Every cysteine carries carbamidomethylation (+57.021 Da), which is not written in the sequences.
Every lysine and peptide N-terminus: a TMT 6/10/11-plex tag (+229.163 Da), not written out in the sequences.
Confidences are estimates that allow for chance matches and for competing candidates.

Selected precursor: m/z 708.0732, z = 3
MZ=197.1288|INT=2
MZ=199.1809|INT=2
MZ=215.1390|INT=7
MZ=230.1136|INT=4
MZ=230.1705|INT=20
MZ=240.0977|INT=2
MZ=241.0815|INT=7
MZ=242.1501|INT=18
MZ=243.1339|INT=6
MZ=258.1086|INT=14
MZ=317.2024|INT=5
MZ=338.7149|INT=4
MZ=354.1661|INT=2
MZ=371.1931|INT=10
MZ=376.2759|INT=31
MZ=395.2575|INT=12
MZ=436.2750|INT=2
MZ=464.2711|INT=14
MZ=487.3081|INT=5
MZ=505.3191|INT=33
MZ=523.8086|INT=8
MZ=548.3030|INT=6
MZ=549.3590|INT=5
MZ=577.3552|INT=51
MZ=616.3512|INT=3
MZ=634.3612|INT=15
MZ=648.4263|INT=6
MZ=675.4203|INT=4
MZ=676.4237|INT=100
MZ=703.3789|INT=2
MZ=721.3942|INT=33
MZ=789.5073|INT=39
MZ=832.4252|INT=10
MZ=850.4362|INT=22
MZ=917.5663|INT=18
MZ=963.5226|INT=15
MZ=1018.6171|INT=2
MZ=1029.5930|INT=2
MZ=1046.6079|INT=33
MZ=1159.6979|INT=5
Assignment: SFLVLQEILESEEK
Estimated confidence: almost certain
Modifications: only the fixed ones
Theoretical neutral mass: 2121.1975 Da
Error: +0.1 ppm
Explained intensity: 92%
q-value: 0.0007
Source protein: PDZ and LIM domain protein 1 (PDLIM1, O00151)
Residues: 215-228
Species: Homo sapiens
Order taken from the database: none
Identified fragments:
ion	m/z
b4	676.4237
b3	577.3552
b5	789.5073
y4	721.3942
y2	505.3191
b7	1046.6079
y1	376.2759
y5	850.4362
cleaved tag	230.1705
b6	917.5663
LQ internal	242.1501
y6	963.5226
y3	634.3612
b2	464.2711
QE internal	258.1086
LQE internal	371.1931
y5-H2O	832.4252
EI-CO internal	215.1390
EI internal	243.1339
a4	648.4263
a3	549.3590
b1	317.2024
y2-H2O	487.3081
b8	1159.6979
QE-CO internal	230.1136
y3-H2O	616.3512
y4-H2O	703.3789
a7	1018.6171
QE-H2O internal	240.0977
a2	436.2750

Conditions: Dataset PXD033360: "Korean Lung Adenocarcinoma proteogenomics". This sample is of Homo sapiens origin. Proteins were cut into peptides with trypsin. Measured on Q Exactive (HCD).